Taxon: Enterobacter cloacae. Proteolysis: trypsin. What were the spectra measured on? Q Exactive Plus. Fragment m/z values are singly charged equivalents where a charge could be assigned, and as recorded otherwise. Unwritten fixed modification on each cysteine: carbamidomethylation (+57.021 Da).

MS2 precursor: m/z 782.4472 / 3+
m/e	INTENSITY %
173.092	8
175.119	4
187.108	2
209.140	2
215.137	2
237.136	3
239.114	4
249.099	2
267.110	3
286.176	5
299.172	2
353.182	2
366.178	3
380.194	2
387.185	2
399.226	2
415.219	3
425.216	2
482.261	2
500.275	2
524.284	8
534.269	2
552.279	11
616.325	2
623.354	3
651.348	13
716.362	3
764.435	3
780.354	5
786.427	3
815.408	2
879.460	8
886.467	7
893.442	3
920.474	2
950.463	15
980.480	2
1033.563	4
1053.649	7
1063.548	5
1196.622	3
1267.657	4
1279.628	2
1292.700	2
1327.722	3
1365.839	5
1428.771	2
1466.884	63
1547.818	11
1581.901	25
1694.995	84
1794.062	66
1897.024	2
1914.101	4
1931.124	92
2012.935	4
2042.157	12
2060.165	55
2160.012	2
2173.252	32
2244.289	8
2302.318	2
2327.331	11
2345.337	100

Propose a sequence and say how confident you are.
1. TAIEHVLDTGVRPINALLTVGR 0.99

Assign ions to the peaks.
  2345.337 precursor
  1931.124 y18
  1694.995 y16
  1794.062 y17
  1466.884 y14
  2060.165 y19
  2173.252 y20
  1581.901 y15
  651.348 b6
  2042.157 y19-H2O
  552.279 b5
  2244.289 y21
  173.092 b2
  879.460 b8
  524.284 a5
  1053.649 y10
  1365.839 y13
  286.176 b3
  175.119 y1
  1914.101 b18
  239.114 int EH-CO
  623.354 a6
  267.110 int EH
  237.136 int HV
  764.435 b7
  415.219 b4
  366.178 int EHV
  380.194 int IEH
  299.172 int INA
  534.269 b5-H2O
  1292.700 b12
  209.140 int HV-CO
  249.099 int EH-H2O
  215.137 int LT

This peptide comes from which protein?
Flagellum-specific ATP synthase (fliI, A0A7H8UFD6), residues 153 to 174.

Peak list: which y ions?
y1, y10, y13, y14, y15, y16, y17, y18, y19, y20 and y21.

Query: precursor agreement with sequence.
The error is -1.2 ppm, given a calculated m/z of 782.4482.

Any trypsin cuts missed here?
No, none.